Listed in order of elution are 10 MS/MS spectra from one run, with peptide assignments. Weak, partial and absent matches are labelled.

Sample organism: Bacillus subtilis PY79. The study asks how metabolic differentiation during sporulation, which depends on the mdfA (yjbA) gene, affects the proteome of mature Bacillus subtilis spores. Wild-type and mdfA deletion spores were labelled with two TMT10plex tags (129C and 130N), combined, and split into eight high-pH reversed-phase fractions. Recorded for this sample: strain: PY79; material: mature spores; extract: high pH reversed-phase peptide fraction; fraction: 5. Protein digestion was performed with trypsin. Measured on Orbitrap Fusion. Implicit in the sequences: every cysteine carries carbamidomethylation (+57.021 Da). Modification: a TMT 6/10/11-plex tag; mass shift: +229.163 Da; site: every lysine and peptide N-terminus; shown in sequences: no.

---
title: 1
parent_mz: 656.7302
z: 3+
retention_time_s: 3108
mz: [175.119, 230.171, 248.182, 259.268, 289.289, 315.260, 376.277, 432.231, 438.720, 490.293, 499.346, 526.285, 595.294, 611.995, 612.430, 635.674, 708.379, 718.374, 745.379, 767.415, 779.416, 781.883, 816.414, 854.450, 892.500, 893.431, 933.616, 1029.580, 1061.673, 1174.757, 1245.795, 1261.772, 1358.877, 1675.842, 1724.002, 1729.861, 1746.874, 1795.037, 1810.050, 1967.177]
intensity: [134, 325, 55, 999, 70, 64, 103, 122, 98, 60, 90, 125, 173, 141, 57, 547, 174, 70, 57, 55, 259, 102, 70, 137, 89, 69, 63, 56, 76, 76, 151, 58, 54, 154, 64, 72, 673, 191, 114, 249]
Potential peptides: no confident match

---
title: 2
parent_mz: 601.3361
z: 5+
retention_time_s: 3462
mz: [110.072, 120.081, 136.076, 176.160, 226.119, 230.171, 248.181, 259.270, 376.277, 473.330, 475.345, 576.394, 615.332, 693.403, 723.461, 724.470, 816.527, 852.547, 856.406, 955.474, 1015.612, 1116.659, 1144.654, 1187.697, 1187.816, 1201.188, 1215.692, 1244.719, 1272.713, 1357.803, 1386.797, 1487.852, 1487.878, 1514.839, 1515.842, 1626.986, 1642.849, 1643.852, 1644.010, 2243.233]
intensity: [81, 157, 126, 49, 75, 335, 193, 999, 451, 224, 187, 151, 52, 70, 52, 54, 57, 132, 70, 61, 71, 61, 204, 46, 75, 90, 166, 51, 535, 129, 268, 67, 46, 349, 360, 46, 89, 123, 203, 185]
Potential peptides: none found
Some peaks fit a peptide that may have been co-isolated: KHQYEAGLEPQTTAYTFTVK/5 at m/z 600.74, with 376.277 y(1), 475.345 y(2), 576.394 y(3), 723.461 y(4), 852.547 b(3), 1015.612 b(4), 1144.654 b(5), 1215.692 b(6), 1272.713 b(7), 1514.839 b(9)

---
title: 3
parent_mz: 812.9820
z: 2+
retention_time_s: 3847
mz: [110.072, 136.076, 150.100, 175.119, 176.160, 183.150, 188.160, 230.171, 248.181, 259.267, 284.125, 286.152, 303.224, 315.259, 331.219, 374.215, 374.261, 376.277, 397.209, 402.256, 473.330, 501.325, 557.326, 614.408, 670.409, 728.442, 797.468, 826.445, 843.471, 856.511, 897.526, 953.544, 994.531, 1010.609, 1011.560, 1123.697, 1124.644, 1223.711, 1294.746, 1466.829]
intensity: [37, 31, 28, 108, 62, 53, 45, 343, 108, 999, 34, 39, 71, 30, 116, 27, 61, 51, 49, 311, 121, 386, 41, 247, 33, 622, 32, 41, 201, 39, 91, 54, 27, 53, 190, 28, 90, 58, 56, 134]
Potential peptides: not identified

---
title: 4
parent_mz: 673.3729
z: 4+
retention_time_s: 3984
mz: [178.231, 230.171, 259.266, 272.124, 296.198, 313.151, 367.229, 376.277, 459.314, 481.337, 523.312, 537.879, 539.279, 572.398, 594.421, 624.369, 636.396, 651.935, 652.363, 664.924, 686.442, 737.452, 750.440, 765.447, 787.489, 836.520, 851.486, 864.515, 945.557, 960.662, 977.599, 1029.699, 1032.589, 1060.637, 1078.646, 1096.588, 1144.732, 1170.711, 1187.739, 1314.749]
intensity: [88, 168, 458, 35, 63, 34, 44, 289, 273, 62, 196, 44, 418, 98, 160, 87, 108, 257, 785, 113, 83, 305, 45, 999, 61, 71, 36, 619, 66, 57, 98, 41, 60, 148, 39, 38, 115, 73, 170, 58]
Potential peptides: no reliable match

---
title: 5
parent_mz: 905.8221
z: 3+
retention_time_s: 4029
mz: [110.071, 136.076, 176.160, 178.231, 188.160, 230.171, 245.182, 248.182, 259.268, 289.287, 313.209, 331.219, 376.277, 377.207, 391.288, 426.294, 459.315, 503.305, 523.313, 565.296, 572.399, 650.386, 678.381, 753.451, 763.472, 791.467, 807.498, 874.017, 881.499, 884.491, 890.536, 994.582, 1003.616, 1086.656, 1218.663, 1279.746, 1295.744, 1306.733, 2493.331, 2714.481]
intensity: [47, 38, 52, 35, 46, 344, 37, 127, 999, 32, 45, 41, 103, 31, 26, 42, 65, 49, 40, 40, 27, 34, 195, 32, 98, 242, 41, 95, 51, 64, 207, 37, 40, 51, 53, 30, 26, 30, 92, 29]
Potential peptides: no peptide assigned

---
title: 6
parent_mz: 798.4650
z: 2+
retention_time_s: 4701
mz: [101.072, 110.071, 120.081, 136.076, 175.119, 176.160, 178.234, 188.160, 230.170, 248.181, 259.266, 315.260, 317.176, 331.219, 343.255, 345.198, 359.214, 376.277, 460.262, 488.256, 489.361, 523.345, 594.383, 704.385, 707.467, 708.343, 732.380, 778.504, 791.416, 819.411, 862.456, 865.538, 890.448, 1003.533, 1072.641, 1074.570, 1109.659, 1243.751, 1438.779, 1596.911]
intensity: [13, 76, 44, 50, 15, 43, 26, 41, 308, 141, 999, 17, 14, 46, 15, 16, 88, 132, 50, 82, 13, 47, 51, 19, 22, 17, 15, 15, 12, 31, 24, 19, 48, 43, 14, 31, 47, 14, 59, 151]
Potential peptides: no peptide assigned

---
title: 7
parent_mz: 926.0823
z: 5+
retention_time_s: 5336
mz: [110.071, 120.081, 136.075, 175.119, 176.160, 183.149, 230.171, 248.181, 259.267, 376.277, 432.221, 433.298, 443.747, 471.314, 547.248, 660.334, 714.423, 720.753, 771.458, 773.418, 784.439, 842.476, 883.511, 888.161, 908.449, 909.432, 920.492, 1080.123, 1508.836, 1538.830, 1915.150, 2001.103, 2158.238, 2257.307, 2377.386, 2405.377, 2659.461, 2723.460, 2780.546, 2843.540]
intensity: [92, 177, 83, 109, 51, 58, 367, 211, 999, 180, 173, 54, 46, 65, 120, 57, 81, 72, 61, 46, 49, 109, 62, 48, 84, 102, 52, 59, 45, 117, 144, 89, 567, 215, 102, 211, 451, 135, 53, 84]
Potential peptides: no peptide assigned

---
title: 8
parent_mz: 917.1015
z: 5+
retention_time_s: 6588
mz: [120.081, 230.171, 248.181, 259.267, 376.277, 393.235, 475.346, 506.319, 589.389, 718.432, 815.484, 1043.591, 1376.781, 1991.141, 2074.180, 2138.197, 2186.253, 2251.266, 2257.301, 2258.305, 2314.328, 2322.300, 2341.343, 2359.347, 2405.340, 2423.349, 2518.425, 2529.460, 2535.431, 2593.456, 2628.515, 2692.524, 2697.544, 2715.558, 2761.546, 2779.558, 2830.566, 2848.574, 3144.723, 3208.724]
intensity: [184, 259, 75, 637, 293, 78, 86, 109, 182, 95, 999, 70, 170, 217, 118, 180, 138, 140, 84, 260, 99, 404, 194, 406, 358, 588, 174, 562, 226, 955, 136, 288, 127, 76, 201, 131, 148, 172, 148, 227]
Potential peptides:
1) YLPATEKDKQEMLATIGISSIDDLFADIPENVK: probable
Error: -8.7 ppm
Order not fixed by the main ion series: P3-D8, K9-E11, M12-A26, D27-I28
Peak identities: 120.081 F immonium, 230.171 tag ion, 376.277 y(1), 393.235 b(1), 475.346 y(2), 506.319 b(2), 589.389 y(3), 718.432 y(4), 815.484 y(5), 1043.591 y(7), 1376.781 b(8), 1991.141 b(11)

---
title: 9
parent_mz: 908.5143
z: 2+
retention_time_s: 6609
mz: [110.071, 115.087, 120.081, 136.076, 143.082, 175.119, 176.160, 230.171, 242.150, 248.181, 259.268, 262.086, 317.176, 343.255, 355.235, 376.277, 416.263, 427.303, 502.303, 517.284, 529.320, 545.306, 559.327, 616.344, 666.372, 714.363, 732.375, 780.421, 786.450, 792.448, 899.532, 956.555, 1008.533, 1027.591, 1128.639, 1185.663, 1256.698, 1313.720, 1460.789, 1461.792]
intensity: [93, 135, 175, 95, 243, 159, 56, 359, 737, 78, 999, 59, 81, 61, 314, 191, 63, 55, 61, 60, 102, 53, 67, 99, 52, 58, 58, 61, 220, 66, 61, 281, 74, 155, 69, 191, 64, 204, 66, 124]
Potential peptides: no peptide assigned

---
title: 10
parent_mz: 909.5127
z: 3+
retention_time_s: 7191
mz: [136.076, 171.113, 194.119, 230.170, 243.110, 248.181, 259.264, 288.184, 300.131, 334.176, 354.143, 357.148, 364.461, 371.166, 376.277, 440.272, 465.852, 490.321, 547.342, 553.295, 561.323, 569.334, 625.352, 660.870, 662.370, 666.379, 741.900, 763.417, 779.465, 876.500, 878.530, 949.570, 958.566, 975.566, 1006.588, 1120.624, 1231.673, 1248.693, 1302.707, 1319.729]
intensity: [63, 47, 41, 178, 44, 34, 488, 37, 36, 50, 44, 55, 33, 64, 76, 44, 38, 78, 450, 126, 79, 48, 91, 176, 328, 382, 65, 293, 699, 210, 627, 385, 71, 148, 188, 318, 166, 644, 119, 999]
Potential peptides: unidentified